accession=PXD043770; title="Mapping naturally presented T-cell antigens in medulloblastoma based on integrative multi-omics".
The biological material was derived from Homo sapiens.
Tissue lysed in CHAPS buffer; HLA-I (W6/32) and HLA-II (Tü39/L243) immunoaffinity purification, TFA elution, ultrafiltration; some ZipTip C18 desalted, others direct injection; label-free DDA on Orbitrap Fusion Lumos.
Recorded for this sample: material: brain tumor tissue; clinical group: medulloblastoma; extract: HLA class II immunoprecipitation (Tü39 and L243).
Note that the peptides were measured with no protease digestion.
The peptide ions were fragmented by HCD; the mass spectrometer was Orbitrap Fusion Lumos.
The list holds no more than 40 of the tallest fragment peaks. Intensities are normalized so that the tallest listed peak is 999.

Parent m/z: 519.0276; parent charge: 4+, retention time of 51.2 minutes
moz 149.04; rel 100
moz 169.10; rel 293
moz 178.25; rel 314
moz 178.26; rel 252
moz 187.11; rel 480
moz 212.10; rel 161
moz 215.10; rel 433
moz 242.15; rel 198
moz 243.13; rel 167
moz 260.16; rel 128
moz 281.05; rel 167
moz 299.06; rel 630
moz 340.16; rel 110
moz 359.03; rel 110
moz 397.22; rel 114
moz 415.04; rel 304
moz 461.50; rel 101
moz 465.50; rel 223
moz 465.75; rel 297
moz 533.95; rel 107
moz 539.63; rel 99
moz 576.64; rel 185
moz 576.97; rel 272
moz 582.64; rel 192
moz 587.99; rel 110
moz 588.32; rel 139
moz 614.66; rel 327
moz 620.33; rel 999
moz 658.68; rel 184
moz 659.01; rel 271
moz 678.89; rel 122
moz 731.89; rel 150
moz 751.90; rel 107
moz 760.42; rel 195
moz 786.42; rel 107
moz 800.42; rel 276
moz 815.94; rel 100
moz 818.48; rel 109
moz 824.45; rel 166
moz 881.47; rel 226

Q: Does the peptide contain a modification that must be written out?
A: No, there is none to report.

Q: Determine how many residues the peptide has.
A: Peptide length = 17 residues.

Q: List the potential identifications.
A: VDPNQYYKIRSQAIHQL (almost certain)

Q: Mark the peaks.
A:
260.16	y2
397.22	y3
678.89	y11++
760.42	y12++
824.45	y13++
881.47	y14++
587.99	y14+++
620.33	y15+++
465.50	y15++++
658.68	y16+++
215.10	b2
242.15	y2-H2O
243.13	y2-NH3
751.90	y12-NH3++
815.94	y13-NH3++
187.11	a2
340.16	PNQ internal
465.75	y15++++ isotope
588.32	y14+++ isotope
659.01	y16+++ isotope